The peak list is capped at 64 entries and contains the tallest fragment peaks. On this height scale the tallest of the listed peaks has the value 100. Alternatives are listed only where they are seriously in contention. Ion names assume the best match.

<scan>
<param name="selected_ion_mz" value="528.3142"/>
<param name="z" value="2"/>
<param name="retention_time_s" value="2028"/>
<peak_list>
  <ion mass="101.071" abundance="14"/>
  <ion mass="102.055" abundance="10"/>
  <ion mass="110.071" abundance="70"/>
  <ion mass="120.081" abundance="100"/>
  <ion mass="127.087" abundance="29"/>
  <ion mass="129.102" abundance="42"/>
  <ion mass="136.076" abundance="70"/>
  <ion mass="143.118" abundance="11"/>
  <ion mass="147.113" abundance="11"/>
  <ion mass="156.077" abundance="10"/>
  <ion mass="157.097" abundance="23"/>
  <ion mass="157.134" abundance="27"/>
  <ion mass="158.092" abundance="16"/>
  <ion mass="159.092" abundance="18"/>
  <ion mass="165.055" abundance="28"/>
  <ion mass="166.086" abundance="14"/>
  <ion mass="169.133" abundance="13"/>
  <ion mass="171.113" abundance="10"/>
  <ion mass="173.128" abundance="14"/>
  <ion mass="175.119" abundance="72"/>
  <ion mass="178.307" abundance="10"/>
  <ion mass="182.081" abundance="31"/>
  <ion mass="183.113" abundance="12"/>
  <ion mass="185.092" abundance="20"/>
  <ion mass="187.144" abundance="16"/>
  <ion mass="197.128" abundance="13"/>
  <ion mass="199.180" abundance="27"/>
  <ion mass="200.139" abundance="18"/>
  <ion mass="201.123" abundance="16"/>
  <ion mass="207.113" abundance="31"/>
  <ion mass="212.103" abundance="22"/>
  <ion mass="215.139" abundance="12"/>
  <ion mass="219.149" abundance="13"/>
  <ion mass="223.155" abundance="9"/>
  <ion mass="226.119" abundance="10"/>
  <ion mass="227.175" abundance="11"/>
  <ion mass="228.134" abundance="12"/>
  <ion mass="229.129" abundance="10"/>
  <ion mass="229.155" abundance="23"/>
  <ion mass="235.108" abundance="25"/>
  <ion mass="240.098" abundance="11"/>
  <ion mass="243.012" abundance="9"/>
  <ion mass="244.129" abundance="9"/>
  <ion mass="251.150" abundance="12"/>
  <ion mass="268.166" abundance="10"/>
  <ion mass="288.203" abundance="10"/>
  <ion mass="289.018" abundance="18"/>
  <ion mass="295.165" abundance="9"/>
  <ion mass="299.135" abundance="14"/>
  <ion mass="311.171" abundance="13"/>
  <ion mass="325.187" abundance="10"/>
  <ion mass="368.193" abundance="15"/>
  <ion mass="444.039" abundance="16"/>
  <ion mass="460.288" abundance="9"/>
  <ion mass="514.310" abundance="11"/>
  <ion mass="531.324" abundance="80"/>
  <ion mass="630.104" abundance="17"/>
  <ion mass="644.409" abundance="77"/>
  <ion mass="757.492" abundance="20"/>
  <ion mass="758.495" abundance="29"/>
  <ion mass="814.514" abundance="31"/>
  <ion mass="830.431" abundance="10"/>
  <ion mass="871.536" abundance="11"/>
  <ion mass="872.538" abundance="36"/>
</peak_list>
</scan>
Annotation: 175.12 = y1 +R, 460.29 = y4 +TIA, 531.32 = y5 +A, 644.41 = y6 +I, 757.49 = y7 +L, 871.54 = y8 +N, 185.09 = b2 +SP, 299.14 = b3 +N, 158.09 = y1-NH3, 229.13 = y2-NH3, 157.10 = a2, 325.19 = int PNL
Suggested sequence: SPNLIATIAR [secure]
Modified residues: none; Intensity explained: 25%; Backbone bonds with an ion: 6 of 9; Protein: Uncharacterized protein (O3P69_017001, A0AAW0TWR4); Organism: Scylla paramamosain; Order not fixed by the main ion series: S1-P2, T7-A9

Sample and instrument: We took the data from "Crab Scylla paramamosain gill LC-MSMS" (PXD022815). In terms of species, the sample is from Scylla paramamosain. The proteins underwent trypsin digestion. Acquired on Orbitrap Fusion Lumos with HCD.